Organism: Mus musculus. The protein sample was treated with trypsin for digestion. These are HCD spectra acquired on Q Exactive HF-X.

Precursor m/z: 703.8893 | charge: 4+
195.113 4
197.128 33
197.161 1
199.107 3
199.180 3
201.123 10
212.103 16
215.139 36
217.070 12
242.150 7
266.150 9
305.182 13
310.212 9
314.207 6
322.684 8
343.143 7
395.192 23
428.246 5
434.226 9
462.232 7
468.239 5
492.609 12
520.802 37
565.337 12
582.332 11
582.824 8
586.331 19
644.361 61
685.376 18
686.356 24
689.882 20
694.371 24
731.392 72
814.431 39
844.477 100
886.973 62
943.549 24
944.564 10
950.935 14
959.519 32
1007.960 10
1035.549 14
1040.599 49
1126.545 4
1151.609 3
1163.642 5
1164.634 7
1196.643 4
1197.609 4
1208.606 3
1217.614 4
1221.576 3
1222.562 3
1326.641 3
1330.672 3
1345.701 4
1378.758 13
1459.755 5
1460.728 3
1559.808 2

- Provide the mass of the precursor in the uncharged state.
  2811.528 Da, the result of (m/z minus 1.00728) times 4.

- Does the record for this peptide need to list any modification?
  No.

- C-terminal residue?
  Lysine (K)

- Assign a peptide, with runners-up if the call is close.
    TLVNKEEPPKELPPAEPVLSPLEGTK (confidence 0.99)

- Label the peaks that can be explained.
  m/z 305.182: y3
m/z 434.226: y4
m/z 644.361: y6
m/z 322.684: y6^2
m/z 731.392: y7
m/z 844.477: y8
m/z 943.549: y9
m/z 1040.599: y10
m/z 520.802: y10^2
m/z 215.139: b2
m/z 314.207: b3
m/z 428.246: b4
m/z 814.431: b7
m/z 1378.758: b12
m/z 689.882: b12^2
m/z 492.609: b13^3
m/z 886.973: b16^2
m/z 197.128: b2-H2O
m/z 195.113: int(PP)
m/z 201.123: int(LS)
m/z 266.150: int(PPA)
m/z 310.212: int(PVL)
m/z 395.192: int(PPAE)
m/z 565.337: int(PPKEL)